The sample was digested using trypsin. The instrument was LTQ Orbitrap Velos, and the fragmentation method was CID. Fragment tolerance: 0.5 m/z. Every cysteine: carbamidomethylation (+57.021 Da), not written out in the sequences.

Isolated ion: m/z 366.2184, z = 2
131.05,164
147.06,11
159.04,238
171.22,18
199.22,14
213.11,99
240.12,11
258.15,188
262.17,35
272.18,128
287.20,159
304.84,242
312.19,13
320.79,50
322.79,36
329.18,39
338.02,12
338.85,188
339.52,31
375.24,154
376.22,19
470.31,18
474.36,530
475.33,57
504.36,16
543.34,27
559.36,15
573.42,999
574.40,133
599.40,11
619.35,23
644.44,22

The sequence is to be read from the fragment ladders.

The precursor is at m/z 366.2184, its charge is 2+, and its neutral mass is 730.422 Da.

The y series is read from the C-terminus and starts from water plus a proton (19.018):
y2 262.17: +243.15 = tentatively D + K/Q, or E + N, or G + W, or R + S, order unknown
y3 375.24: +113.07 = L/I
y4 474.36: +99.12 = V
y5 573.42: +99.06 = V
y6 644.44: +71.02 = A
Intact peptide (MH+) less the final y ion: 86.99 = S

Stepping through the b ions from the N-terminus, beginning from a proton (1.007):
b2 159.04: +158.03 = tentatively A + S, or G + T, order unknown
b3 258.15: +99.11 = V
b5 470.31: +212.16 = tentatively D + P, or L/I + V, order unknown
The whole peptide (MH+ - H2O) lies 243.11 above the last b ion, matching tentatively D + K/Q, or E + N, or G + W, or R + S, order unknown

Combined: SAVVL<gap 243.15>. These steps give only the mass of each gap. L is written for L/I.

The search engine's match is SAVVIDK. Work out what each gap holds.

243.15: DK, 243.122 by calculation
The whole peptide comes to 730.423 Da, against 730.422 measured.

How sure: 99%
Annotation:
573.42  y5
474.36  y4
159.04  b2
258.15  b3
131.05  a2
287.20  y5++
375.24  y3
574.40  y5 isotope
475.33  y4 isotope
329.18  a4
322.79  y6++
262.17  y2
644.44  y6
376.22  y3 isotope
470.31  b5